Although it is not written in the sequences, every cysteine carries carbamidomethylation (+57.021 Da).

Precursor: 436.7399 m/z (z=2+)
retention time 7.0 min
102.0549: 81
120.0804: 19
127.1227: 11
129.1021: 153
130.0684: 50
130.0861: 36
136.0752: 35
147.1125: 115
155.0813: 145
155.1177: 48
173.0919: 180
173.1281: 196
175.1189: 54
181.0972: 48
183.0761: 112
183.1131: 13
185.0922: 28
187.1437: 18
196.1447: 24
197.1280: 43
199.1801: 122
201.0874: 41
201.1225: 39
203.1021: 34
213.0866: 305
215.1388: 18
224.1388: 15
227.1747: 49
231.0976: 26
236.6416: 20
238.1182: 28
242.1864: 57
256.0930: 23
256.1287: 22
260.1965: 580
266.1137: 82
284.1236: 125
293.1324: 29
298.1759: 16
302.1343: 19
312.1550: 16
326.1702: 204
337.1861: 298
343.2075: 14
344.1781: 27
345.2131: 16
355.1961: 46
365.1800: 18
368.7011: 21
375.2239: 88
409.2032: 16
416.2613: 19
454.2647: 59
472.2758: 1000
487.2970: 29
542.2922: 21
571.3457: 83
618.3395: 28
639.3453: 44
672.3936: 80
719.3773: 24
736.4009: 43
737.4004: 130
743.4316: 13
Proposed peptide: EATVPDLK (0.99)
Chemical formula: C38H65N9O14; Error: +0.2 ppm; Explained intensity: 69%; Cleavages seen: 7 of 7; Neutral mass: 871.465 Da
Ion assignments:
102.0549: 81 (a1)
120.0804: 19 (?)
127.1227: 11 (?)
129.1021: 153 (y1-H2O)
130.0684: 50 (?)
130.0861: 36 (y1-NH3)
136.0752: 35 (?)
147.1125: 115 (y1)
155.0813: 145 (?)
155.1177: 48 (?)
173.0919: 180 (a2)
173.1281: 196 (int(TV-CO))
175.1189: 54 (?)
181.0972: 48 (?)
183.0761: 112 (b2-H2O)
183.1131: 13 (int(TV-H2O))
185.0922: 28 (int(PD-CO))
187.1437: 18 (?)
196.1447: 24 (?)
197.1280: 43 (int(VP))
199.1801: 122 (?)
201.0874: 41 (b2)
201.1225: 39 (int(TV))
203.1021: 34 (?)
213.0866: 305 (int(PD))
215.1388: 18 (?)
224.1388: 15 (?)
227.1747: 49 (?)
231.0976: 26 (?)
236.6416: 20 (y4^2)
238.1182: 28 (?)
242.1864: 57 (y2-H2O)
256.0930: 23 (?)
256.1287: 22 (?)
260.1965: 580 (y2)
266.1137: 82 (?)
284.1236: 125 (b3-H2O)
293.1324: 29 (?)
298.1759: 16 (int(TVP))
302.1343: 19 (b3)
312.1550: 16 (int(VPD))
326.1702: 204 (int(PDL))
337.1861: 298 (?)
343.2075: 14 (?)
344.1781: 27 (?)
345.2131: 16 (?)
355.1961: 46 (?)
365.1800: 18 (?)
368.7011: 21 (?)
375.2239: 88 (y3)
409.2032: 16 (?)
416.2613: 19 (?)
454.2647: 59 (y4-H2O)
472.2758: 1000 (y4)
487.2970: 29 (?)
542.2922: 21 (?)
571.3457: 83 (y5)
618.3395: 28 (?)
639.3453: 44 (?)
672.3936: 80 (y6)
719.3773: 24 (?)
736.4009: 43 (?)
737.4004: 130 (?)
743.4316: 13 (y7)

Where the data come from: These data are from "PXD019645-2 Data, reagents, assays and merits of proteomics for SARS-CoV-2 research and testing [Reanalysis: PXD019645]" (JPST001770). Protein cleavage by trypsin. Instrument of acquisition: Orbitrap Fusion Lumos.